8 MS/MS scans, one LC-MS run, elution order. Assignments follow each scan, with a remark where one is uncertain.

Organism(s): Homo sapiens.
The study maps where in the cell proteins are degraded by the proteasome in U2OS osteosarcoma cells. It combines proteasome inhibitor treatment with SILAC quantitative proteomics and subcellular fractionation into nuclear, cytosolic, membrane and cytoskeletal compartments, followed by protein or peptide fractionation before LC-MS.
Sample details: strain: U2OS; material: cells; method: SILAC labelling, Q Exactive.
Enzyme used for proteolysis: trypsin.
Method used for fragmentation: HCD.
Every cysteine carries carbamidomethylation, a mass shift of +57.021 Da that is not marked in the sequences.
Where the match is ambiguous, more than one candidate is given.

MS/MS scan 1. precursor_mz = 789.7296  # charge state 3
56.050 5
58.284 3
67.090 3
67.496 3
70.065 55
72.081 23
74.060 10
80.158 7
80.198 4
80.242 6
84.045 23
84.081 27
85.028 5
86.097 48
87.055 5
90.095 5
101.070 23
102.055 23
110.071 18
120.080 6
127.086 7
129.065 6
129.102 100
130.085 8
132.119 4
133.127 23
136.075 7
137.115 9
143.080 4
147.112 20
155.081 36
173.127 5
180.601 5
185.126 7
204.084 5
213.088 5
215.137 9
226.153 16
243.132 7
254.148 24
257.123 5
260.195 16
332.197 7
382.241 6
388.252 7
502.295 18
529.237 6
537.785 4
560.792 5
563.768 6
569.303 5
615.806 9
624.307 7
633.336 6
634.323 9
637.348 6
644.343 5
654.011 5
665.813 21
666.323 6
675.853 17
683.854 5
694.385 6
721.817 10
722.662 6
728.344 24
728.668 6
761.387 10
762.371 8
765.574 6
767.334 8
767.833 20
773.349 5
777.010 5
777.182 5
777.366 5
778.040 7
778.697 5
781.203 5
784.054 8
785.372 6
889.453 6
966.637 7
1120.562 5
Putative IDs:
1) GPVKPTGGPGGGGTQTQ[+0.9840]QQMNQLK (0.55)
2) GPVKPTGGPGGGGTQ[+0.9840]TQQQMNQLK (0.30)
3) GPVKPTGGPGGGGTQTQQQMNQLK with an M+1 precursor (0.05)
Fragment annotation for the leading candidate: 70.065 = imm. P, 72.081 = imm. V, 74.060 = y1²⁺, 84.045 = imm. Q-NH3, 84.081 = imm. K-NH3, 86.097 = imm. L/I, 87.055 = imm. N, 101.070 = imm. Q, 127.086 = a2, 129.102 = y1-H2O, 130.085 = y1-NH3, 147.112 = y1, 155.081 = b2, 226.153 = a3, 254.148 = b3, 260.195 = y2, 382.241 = b4, 388.252 = y3, 502.295 = y4, 560.792 = b14²⁺, 615.806 = b15-H2O²⁺, 624.307 = y10²⁺, 633.336 = y5, 665.813 = y11-H2O²⁺, 666.323 = y11-NH3²⁺, 694.385 = b8, 761.387 = y6, 784.054 = parent-NH3³⁺, 889.453 = y7, 1120.562 = b14

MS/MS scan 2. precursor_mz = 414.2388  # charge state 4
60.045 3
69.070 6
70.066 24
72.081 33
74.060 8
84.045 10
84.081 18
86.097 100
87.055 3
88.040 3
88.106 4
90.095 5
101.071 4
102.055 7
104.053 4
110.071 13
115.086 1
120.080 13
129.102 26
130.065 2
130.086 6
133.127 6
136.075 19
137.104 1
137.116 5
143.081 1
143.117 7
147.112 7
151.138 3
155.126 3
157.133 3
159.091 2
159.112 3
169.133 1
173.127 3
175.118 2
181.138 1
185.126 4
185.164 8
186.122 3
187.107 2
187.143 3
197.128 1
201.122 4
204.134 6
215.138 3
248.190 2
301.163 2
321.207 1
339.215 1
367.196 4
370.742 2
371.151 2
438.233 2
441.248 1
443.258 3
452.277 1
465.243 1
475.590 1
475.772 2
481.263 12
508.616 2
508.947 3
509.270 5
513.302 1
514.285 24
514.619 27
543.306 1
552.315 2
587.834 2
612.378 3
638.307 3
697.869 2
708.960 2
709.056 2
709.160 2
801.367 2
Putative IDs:
1) IVDRLKKYEAAYGK (0.99)
Modifications: none | Monoisotopic mass: 1652.9250 Da | Matched intensity: 65% | Residues the ladder does not order: D3-K6
Fragment annotation: 72.081 = imm. V, 74.060 = y1²⁺, 84.045 = imm. E-H2O, 84.081 = imm. K-NH3, 86.097 = imm. L/I, 88.040 = imm. D, 102.055 = imm. E, 115.086 = internal AA-CO, 129.102 = y1-H2O, 130.086 = y1-NH3, 136.075 = imm. Y, 143.081 = internal AA, 147.112 = y1, 185.164 = a2, 186.122 = y2-H2O, 187.107 = y2-NH3, 204.134 = y2, 367.196 = y3, 438.233 = y4, 465.243 = y8²⁺, 481.263 = y12³⁺, 509.270 = y5, 514.285 = y13³⁺, 514.619 = y13³⁺ isotope, 638.307 = y6, 801.367 = y7

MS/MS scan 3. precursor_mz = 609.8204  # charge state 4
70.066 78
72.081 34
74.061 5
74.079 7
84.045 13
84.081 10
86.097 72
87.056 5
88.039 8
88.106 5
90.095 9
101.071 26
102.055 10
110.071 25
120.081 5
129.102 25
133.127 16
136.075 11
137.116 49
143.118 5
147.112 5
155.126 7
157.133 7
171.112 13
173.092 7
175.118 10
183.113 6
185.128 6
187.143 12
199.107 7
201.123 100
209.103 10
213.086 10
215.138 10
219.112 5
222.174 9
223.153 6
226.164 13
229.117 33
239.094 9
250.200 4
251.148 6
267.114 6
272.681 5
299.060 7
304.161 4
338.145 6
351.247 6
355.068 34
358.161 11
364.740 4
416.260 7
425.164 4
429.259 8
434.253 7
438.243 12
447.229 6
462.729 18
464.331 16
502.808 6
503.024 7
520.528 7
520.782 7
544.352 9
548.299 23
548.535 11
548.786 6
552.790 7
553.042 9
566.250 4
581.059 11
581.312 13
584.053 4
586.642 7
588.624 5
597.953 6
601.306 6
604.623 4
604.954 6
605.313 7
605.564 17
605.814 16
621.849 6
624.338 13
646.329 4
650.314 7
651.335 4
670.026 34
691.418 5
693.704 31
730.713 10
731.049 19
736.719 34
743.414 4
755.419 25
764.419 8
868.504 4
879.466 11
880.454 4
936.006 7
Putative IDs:
1) DLEAHIDSANKNRDEAIKQLR (0.99)
Modifications: none | Monoisotopic mass: 2435.2517 Da | Matched intensity: 48% | Residues the ladder does not order: S8-K11, N12-D14, A16-I17, Q19-L20
Fragment annotation: 84.045 = imm. E-H2O, 84.081 = imm. K-NH3, 86.097 = imm. L/I, 87.056 = imm. N, 88.039 = a1, 101.071 = imm. Q, 102.055 = imm. E, 110.071 = imm. H, 175.118 = y1, 201.123 = a2, 229.117 = b2, 272.681 = y4²⁺, 338.145 = internal EAH, 358.161 = b3, 364.740 = y6²⁺, 416.260 = y3, 429.259 = y7²⁺, 520.528 = y18⁴⁺, 520.782 = y18⁴⁺ isotope, 544.352 = y4, 548.299 = y14³⁺, 552.790 = y19⁴⁺, 553.042 = y19⁴⁺ isotope, 566.250 = b5, 581.059 = y20⁴⁺, 581.312 = y20⁴⁺ isotope, 586.642 = y15³⁺, 605.313 = parent-H2O⁴⁺, 605.564 = parent-NH3⁴⁺, 605.814 = parent-NH3⁴⁺ isotope, 621.849 = y10²⁺, 624.338 = y16³⁺, 670.026 = y17³⁺, 693.704 = y18³⁺, 736.719 = y19³⁺, 879.466 = y15²⁺, 936.006 = y16²⁺

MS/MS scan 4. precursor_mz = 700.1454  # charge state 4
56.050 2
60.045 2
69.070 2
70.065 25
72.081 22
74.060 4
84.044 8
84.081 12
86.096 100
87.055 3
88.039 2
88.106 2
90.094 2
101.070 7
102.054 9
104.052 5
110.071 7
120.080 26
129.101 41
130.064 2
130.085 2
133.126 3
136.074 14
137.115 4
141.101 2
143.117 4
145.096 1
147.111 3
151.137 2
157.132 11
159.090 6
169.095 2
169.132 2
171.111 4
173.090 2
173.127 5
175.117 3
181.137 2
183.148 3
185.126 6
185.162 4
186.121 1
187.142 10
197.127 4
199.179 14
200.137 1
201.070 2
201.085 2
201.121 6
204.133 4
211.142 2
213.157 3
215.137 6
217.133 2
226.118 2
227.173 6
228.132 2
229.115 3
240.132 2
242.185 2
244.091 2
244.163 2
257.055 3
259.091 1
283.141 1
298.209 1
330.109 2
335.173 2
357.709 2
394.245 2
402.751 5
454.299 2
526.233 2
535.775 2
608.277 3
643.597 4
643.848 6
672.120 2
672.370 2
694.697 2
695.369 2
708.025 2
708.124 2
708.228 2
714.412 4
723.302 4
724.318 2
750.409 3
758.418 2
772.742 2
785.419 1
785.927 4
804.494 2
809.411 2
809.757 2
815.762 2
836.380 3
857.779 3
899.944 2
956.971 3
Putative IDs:
1) ILKQAEELNEKLTPLKLIDSWMGK (0.90)
Modifications: none | Monoisotopic mass: 2796.5459 Da | Matched intensity: 52% | Residues the ladder does not order: K3-L17, S20-W21
Fragment annotation: 60.045 = imm. S, 70.065 = imm. P, 74.060 = y1²⁺, 84.044 = imm. E-H2O, 84.081 = imm. K-NH3, 86.096 = imm. L/I, 87.055 = imm. N, 88.039 = imm. D, 101.070 = imm. Q, 102.054 = imm. E, 104.052 = imm. M, 129.101 = y1-H2O, 130.085 = y1-NH3, 147.111 = y1, 159.090 = imm. W, 169.132 = b3-H2O²⁺, 186.121 = y2-H2O, 199.179 = a2, 204.133 = y2, 227.173 = b2, 335.173 = y3, 608.277 = y5, 643.597 = y22⁴⁺, 643.848 = y22⁴⁺ isotope, 723.302 = y6, 836.380 = y7, 857.779 = y22³⁺

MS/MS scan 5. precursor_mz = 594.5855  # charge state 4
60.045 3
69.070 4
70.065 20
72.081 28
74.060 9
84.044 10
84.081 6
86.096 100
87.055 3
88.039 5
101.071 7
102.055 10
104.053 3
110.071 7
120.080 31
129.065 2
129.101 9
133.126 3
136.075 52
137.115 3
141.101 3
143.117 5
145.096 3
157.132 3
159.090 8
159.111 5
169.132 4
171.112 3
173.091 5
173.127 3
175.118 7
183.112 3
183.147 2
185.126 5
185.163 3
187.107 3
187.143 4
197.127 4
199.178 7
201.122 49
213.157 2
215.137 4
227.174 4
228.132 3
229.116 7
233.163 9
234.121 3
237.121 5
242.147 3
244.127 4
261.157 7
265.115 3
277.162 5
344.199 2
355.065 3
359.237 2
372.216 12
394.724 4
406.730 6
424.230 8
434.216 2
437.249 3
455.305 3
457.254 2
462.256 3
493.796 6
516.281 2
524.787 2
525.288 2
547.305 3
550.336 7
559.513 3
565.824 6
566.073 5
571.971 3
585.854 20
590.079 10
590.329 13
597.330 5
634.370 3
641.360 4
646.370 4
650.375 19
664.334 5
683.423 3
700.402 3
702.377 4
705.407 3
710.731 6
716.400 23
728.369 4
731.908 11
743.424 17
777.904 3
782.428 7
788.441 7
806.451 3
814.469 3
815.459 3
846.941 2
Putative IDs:
1) DIGRLKETYEALLARFPNLR (0.99)
Modifications: none | Monoisotopic mass: 2374.3121 Da | Matched intensity: 66% | Residues the ladder does not order: G3-K6, F16-L19
Fragment annotation: 70.065 = imm. P, 74.060 = imm. T, 84.044 = imm. E-H2O, 84.081 = imm. K-NH3, 86.096 = imm. L/I, 87.055 = imm. N, 88.039 = a1, 102.055 = imm. E, 120.080 = imm. F, 136.075 = imm. Y, 143.117 = internal IG-CO, 157.132 = internal AL-CO, 171.112 = internal IG, 175.118 = y1, 185.126 = internal AL, 199.178 = internal LL-CO, 201.122 = a2, 227.174 = internal LL, 228.132 = internal NL, 229.116 = b2, 237.121 = internal TY-CO, 265.115 = internal TY, 406.730 = b7²⁺, 424.230 = b4-H2O, 437.249 = y7²⁺, 455.305 = internal GRLK, 457.254 = b8²⁺, 493.796 = y8²⁺, 525.288 = b14³⁺, 550.336 = y9²⁺, 565.824 = y19⁴⁺, 566.073 = y19⁴⁺ isotope, 585.854 = y10²⁺, 590.079 = parent-H2O⁴⁺, 590.329 = parent-NH3⁴⁺, 641.360 = y11-H2O²⁺, 646.370 = y5, 650.375 = y11²⁺, 683.423 = b6, 716.400 = y18³⁺, 731.908 = y12²⁺, 782.428 = y13²⁺, 846.941 = y14²⁺

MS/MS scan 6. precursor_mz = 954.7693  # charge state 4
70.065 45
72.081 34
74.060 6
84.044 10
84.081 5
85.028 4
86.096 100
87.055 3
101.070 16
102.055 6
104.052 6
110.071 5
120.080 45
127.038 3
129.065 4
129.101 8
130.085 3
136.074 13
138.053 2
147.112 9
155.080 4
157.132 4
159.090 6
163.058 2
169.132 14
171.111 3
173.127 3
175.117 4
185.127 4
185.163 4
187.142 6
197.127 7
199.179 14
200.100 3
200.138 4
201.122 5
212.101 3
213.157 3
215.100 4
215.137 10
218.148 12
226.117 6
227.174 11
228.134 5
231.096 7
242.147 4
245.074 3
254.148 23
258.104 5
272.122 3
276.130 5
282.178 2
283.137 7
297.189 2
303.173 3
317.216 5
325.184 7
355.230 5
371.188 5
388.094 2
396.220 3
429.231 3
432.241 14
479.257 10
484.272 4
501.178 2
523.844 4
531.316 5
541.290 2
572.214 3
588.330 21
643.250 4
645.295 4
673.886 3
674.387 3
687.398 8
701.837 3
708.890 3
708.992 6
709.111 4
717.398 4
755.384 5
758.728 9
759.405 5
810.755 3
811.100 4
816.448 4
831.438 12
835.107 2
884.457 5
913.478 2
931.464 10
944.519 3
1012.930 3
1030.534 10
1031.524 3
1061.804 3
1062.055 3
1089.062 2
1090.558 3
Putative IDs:
1) ILQEGVDPKKLDSLTTSFGFPVGAATLVDEVGVDVAK (0.99)
Modifications: none | Monoisotopic mass: 3815.0244 Da | Matched intensity: 72% | Residues the ladder does not order: V6-D7, P8-F20, V22-G23, A24-L27, D29-E30, G32-V33
Fragment annotation: 70.065 = imm. P, 72.081 = imm. V, 74.060 = y1²⁺, 84.044 = imm. E-H2O, 84.081 = imm. K-NH3, 86.096 = imm. L/I, 101.070 = imm. Q, 102.055 = imm. E, 120.080 = imm. F, 129.065 = internal GA, 129.101 = y1-H2O, 130.085 = y1-NH3, 147.112 = y1, 169.132 = internal PV-CO, 171.111 = internal VA, 185.163 = internal LV-CO, 187.142 = internal LT-CO, 197.127 = internal PV, 199.179 = a2, 200.100 = internal GAA, 200.138 = y2-H2O, 201.122 = y2-NH3, 213.157 = internal LV, 215.100 = internal VD, 215.137 = internal LT, 218.148 = y2, 227.174 = b2, 228.134 = internal VGA, 242.147 = internal LQ, 245.074 = internal DE, 254.148 = internal PVG, 258.104 = internal QE, 272.122 = internal GVD, 317.216 = y3, 325.184 = internal PVGA, 355.230 = b3, 371.188 = internal LQE, 396.220 = internal PVGAA, 429.231 = internal LDSL, 432.241 = y4, 484.272 = b4, 541.290 = b5, 588.330 = y6, 687.398 = y7, 755.384 = b7, 758.728 = b21³⁺, 810.755 = b23³⁺, 931.464 = y9, 1030.534 = y10, 1089.062 = b20²⁺

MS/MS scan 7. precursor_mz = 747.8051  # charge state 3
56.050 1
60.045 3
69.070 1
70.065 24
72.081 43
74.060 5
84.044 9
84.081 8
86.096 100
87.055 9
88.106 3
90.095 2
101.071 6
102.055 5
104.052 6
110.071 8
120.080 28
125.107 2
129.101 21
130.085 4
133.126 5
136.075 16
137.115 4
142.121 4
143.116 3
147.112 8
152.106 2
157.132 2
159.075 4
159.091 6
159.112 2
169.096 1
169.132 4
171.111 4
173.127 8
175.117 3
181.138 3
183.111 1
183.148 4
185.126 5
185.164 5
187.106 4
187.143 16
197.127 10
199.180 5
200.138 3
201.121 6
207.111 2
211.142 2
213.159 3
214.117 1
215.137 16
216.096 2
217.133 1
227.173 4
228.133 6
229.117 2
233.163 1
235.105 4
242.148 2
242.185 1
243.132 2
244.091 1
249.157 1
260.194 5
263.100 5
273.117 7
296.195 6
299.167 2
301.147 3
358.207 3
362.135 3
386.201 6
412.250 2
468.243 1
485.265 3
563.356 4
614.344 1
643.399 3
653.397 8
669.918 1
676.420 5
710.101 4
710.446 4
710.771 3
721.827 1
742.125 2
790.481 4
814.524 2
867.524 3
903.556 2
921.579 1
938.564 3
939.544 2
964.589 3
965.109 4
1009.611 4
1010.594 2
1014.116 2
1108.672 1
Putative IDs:
1) LTVSNVLKEIKILNIFGVIK (0.90)
Modifications: none | Monoisotopic mass: 2240.3872 Da | Matched intensity: 64% | Residues the ladder does not order: S4-V6, L7-I12, N14-I15, F16-V18
Fragment annotation: 60.045 = imm. S, 72.081 = imm. V, 74.060 = y1²⁺, 84.044 = imm. E-H2O, 84.081 = imm. K-NH3, 86.096 = imm. L/I, 87.055 = imm. N, 102.055 = imm. E, 120.080 = imm. F, 129.101 = y1-H2O, 130.085 = y1-NH3, 147.112 = y1, 159.112 = internal VS-CO, 169.096 = internal VS-H2O, 173.127 = internal TV-CO, 183.111 = internal TV-H2O, 185.164 = internal VL-CO, 187.106 = internal VS, 187.143 = a2, 197.127 = b2-H2O, 199.180 = internal IL-CO, 200.138 = internal LN-CO, 201.121 = internal TV, 213.159 = internal VL, 214.117 = internal NV, 215.137 = b2, 227.173 = internal IL, 228.133 = internal LN, 242.185 = y2-H2O, 243.132 = internal EI, 260.194 = y2, 296.195 = b3-H2O, 301.147 = internal VSN, 563.356 = y5, 614.344 = b6, 643.399 = y17³⁺, 669.918 = b12²⁺, 676.420 = y18³⁺, 710.101 = y19³⁺, 742.125 = parent-NH3³⁺, 790.481 = y7, 814.524 = y14²⁺, 903.556 = y8, 964.589 = y17²⁺, 1014.116 = y18²⁺

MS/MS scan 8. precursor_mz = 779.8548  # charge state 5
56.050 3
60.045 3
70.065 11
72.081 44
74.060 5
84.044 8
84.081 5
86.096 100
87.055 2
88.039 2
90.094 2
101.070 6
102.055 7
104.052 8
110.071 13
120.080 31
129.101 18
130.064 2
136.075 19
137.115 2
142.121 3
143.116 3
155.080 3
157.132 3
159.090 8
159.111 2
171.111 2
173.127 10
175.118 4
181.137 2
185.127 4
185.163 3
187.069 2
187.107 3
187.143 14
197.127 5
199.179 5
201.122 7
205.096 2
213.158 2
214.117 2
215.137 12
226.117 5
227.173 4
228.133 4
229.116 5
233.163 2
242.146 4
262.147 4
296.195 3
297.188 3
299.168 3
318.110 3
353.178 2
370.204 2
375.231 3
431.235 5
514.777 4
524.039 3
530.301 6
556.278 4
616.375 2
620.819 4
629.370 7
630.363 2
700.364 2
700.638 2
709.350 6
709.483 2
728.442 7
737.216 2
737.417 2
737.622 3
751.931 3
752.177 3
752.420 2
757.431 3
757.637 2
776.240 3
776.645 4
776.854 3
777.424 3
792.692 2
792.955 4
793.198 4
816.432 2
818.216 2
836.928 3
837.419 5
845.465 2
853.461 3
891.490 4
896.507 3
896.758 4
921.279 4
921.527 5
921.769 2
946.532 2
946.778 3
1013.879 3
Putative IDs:
1) LTVSNVLKEIKILNIFGVIKGFVEPDHYVVVGAQR (0.90)
Modifications: none | Monoisotopic mass: 3894.2135 Da | Matched intensity: 66% | Residues the ladder does not order: L1-T2, V3-N14, I15-K20, G21-E24, P25-D26, G32-Q34
Fragment annotation: 60.045 = imm. S, 70.065 = imm. P, 72.081 = imm. V, 74.060 = imm. T, 84.044 = imm. E-H2O, 84.081 = imm. K-NH3, 86.096 = imm. L/I, 87.055 = imm. N, 88.039 = imm. D, 101.070 = imm. Q, 102.055 = imm. E, 110.071 = imm. H, 120.080 = imm. F, 136.075 = imm. Y, 159.111 = internal VS-CO, 173.127 = internal TV-CO, 175.118 = y1, 185.163 = internal VL-CO, 187.107 = internal VS, 187.143 = a2, 197.127 = b2-H2O, 199.179 = internal IL-CO, 201.122 = internal TV, 205.096 = internal FG, 213.158 = internal VL, 214.117 = internal NV, 215.137 = b2, 227.173 = internal IL, 228.133 = internal LN, 229.116 = internal VE, 296.195 = b3-H2O, 431.235 = y4, 514.777 = y9²⁺, 530.301 = y5, 620.819 = y11²⁺, 629.370 = y6, 728.442 = y7, 776.240 = parent-H2O⁵⁺, 777.424 = y21³⁺, 836.928 = y15²⁺, 891.490 = y8